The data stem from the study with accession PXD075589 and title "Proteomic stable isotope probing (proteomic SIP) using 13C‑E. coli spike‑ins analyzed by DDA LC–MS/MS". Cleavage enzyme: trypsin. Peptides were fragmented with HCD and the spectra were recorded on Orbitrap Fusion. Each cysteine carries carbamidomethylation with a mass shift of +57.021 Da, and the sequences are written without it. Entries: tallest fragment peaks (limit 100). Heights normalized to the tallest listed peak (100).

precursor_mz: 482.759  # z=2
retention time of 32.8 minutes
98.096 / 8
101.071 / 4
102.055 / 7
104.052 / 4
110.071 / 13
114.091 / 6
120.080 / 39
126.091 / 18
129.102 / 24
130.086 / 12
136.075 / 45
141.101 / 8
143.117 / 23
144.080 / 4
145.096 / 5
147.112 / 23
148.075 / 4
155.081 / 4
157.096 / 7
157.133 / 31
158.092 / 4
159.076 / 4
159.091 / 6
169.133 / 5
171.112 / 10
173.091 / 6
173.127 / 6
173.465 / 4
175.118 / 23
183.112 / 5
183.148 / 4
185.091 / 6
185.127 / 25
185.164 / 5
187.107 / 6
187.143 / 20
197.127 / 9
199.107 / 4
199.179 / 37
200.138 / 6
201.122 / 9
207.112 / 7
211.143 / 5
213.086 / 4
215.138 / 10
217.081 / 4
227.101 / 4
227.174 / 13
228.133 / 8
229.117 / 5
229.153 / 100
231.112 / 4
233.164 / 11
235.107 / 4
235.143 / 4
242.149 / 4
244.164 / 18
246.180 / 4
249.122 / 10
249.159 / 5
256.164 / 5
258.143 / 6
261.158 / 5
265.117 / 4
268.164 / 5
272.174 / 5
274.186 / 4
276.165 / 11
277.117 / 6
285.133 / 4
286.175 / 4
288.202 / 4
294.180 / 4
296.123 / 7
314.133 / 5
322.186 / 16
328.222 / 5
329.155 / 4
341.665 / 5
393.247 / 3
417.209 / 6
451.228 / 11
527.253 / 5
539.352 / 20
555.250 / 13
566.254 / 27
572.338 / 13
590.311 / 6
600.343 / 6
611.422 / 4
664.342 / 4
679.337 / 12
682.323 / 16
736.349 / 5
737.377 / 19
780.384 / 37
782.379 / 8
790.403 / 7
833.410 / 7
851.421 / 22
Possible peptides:
  LATLEFDR [70%]
  IATIDEFR [10%]
  another sequence or form [20%]
Peak labels, taking the likeliest candidate: 120.08 = imm. F, 780.38 = y6, 157.13 = a2, 566.25 = y4, 185.13 = b2, 175.12 = y1, 851.42 = y7, 679.34 = y5, 102.06 = imm. E, 833.41 = y7-H2O, 417.21 = y7-H2O^2, 268.16 = b3-H2O, 286.18 = b3, 158.09 = y1-NH3